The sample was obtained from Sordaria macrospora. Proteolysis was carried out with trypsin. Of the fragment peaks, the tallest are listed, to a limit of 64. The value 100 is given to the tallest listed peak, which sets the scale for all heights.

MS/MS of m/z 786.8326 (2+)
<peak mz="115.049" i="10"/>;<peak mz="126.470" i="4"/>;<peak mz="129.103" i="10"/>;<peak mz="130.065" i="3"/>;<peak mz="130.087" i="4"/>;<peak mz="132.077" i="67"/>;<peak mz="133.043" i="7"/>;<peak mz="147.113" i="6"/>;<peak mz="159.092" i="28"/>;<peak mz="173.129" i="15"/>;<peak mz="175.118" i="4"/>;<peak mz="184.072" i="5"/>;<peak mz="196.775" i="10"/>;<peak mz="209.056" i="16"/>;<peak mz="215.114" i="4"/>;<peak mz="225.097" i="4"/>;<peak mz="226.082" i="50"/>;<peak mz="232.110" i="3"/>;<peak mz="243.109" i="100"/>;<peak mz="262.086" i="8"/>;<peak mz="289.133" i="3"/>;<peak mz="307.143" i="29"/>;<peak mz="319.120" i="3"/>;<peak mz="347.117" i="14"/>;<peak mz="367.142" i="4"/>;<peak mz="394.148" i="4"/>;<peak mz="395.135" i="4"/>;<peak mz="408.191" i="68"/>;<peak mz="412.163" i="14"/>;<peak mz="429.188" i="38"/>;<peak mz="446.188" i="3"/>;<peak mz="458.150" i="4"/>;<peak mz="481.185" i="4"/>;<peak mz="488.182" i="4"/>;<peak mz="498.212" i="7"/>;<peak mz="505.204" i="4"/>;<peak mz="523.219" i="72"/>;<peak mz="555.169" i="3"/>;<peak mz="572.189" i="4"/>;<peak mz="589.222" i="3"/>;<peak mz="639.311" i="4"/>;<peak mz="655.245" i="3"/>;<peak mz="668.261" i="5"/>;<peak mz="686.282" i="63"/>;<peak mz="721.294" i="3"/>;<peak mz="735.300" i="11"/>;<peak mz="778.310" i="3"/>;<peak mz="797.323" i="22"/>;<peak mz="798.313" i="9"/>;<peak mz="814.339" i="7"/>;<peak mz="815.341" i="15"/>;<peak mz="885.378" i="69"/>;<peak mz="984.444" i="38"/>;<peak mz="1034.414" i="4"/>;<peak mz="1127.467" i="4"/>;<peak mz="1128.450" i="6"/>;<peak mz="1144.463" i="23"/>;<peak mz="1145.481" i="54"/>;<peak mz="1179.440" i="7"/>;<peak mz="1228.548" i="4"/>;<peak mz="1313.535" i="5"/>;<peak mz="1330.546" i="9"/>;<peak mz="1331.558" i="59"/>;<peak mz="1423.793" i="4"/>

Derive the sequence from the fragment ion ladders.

Precursor (2+) at m/z 786.8326: neutral mass 1571.651 Da.

y fragments, read from the C-terminus, starting with one water and one proton (19.018):
y1 147.113: +128.095 = K
y2 307.143: +160.030 = C(+57.02)
y3 408.191: +101.048 = T
y4 523.219: +115.028 = a mass that would fit D
y5 686.282: +163.063 = Y
y6 814.339: +128.057 = Q
y7 885.378: +71.039 = A
y8 984.444: +99.066 = V
y9 1144.463: +160.019 = C(+57.02)
y10 1330.546: +186.083 = W
Gap from the last y ion to MH+: 242.11 = a mass that would fit E + L/I, or N + Q

The b-ion series, read from the N-terminus, with a start of 1.007 (one proton):
b2 243.109: +242.102 = a mass that would fit N + Q
b3 429.188: +186.079 = W
b4 589.222: +160.034 = C(+57.02)

The steps fix [242.102]WC(cam)VAQY[115.028]TC(cam)K, where a mass stands for residues that they leave open.

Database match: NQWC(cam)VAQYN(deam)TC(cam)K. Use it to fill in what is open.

NQ weighs 242.102, for the gap of 242.102.
N(deam) weighs 115.027, for the gap of 115.028.
Peptide mass: 1571.650 Da (calculated).

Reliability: very strong, 99%
Assignments:
y1: 147.113
y2: 307.143
y3: 408.191
y4: 523.219
y5: 686.282
y6: 814.339
y7: 885.378
y8: 984.444
y9: 1144.463
y10: 1330.546
b2: 243.109
b3: 429.188
b4: 589.222
y1-18: 129.103
y1-17: 130.087
y2-18: 289.133
y4-18: 505.204
y6-17: 797.323
y10-17: 1313.535
y11-17^2+: 721.294
b2-18: 225.097
b2-17: 226.082
b3-17: 412.163
b4-17: 572.189
a2: 215.114
p-17^2+: 778.310
internal-TC(cam): 262.086
internal-WC(cam)-28: 319.120
internal-WC(cam): 347.117
internal-WC(cam)V: 446.188
imm C(cam): 133.043
imm W: 159.092